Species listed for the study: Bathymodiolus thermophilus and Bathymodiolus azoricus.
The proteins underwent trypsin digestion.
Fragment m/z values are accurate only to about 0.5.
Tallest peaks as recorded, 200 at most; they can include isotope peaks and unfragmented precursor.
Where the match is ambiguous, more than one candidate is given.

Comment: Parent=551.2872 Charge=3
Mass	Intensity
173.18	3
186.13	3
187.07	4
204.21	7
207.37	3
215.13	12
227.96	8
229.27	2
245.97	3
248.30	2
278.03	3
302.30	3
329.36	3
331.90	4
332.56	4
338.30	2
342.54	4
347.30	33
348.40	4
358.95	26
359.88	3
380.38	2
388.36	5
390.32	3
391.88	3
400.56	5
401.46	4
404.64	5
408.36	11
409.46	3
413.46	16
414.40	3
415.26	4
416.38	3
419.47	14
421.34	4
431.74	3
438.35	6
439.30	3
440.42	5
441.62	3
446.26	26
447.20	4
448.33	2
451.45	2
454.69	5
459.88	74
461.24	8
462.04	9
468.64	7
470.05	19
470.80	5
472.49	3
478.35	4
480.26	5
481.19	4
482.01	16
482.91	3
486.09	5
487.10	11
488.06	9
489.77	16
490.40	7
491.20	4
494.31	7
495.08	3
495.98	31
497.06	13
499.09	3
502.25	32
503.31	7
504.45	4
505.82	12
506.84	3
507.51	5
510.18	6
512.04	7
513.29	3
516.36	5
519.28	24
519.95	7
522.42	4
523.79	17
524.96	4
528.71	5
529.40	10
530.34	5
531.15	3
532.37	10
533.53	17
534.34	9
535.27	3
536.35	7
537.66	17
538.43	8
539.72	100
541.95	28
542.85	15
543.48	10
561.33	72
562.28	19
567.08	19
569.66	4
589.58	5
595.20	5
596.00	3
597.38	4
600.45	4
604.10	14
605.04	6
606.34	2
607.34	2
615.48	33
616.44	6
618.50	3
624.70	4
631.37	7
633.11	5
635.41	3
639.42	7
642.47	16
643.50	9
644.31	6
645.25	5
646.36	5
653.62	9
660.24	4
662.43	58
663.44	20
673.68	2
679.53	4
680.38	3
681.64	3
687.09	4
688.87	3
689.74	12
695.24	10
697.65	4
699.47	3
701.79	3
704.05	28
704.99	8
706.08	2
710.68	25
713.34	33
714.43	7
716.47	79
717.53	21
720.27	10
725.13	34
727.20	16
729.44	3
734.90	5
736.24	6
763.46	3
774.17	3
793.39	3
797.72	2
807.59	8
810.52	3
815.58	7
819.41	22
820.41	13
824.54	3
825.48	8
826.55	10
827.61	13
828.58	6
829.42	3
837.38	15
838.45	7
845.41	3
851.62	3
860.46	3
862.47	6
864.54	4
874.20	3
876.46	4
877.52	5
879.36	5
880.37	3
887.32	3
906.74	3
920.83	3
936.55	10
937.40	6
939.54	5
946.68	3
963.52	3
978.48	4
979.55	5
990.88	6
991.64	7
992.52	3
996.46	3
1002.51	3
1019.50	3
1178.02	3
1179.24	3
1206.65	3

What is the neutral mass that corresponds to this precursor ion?
The m/z less the proton mass (1.00728), all multiplied by 3, is 1650.840 Da.

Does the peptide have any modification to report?
No.

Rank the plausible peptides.
VKWDIANYTDVTAR, 99%

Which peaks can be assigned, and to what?
| m/z | ion |
|---|---|
| 347.30 | y3 |
| 413.46 | y7²⁺ |
| 446.26 | y4 |
| 447.20 | y4 13C |
| 495.98 | b8²⁺ |
| 505.82 | y9²⁺ |
| 529.40 | b4 |
| 561.33 | y5 |
| 604.10 | b10²⁺ |
| 642.47 | b5 |
| 653.62 | b11²⁺ |
| 662.43 | y6 |
| 663.44 | y6 13C |
| 704.05 | b12²⁺ or y12-H2O²⁺ |
| 713.34 | b6 or y12²⁺ |
| 825.48 | y7 |
| 827.61 | b7 |
| 828.58 | b7 13C |
| 939.54 | y8 |
| 1206.65 | b10 |

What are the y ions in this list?
y3, y4, y5, y6, y7, y8 and y9.